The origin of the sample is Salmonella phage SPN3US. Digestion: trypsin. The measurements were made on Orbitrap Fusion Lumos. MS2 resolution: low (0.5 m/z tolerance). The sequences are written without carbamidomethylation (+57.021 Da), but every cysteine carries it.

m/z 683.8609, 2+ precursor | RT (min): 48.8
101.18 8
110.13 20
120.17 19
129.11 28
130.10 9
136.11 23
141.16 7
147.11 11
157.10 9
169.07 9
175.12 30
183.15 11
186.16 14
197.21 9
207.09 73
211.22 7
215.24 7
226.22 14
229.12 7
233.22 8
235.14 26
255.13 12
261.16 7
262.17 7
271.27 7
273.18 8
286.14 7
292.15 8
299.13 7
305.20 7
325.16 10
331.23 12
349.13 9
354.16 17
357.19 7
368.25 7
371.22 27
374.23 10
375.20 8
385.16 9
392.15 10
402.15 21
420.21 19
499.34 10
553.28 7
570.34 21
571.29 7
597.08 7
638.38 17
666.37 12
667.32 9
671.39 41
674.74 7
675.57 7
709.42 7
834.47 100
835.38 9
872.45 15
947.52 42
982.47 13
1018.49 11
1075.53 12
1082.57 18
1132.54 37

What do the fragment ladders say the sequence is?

Precursor m/z 683.8609, charge 2+, neutral mass 1365.707 Da.

From the C-terminus, the y series, with water plus one proton (19.018) as its origin:
y1 175.12: +156.10 = R
y3 371.22: +196.10 = a gap consistent with P + V
y4 499.34: +128.12 = K/Q
y5 570.34: +71.00 = A
y6 671.39: +101.05 = T
y7 834.47: +163.08 = Y
y8 947.52: +113.05 = L/I
y9 1018.49: +70.97 = A
y(n) 1132.54: +114.05 = tentatively N, or G + G
What is left from the last y ion to MH+: 234.17 = a gap consistent with A + Y, or F + S, or H + P, or M(+15.99) + S

b series from the N-terminal end, starting value H+ (1.007):
b2 235.14: +234.13 = a gap consistent with A + Y, or F + S, or H + P, or M(+15.99) + S
b3 292.15: +57.01 = G
b4 349.13: +56.98 = G
b5 420.21: +71.08 = A

That gives (234.13 Da)GGALYTA(K/Q)(196.10 Da)R; these steps do not settle the rest. Any L could be I.

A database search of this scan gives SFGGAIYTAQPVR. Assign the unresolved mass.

234.13 Da is SF, whose residues add up to 234.100.
196.10 Da is PV, whose residues add up to 196.121.
The whole peptide comes to 1365.704 Da, against 1365.707 measured.

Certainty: 99%
Ions assigned: Imm-F 120.17; Imm-Y 136.11; y1-H2O 157.10; y1 175.12; a2 207.09; b2 235.14; b3 292.15; b4-H2O 331.23; b4 349.13; y3-NH3 354.16; y3 371.22; a5 392.15; b5-H2O 402.15; b5 420.21; y4 499.34; y5-NH3 553.28; y5 570.34; y5 isotope 571.29; y6 671.39; y7 834.47; y7 isotope 835.38; y8 947.52; y9 1018.49; y10 or b11-H2O 1075.53; y11 1132.54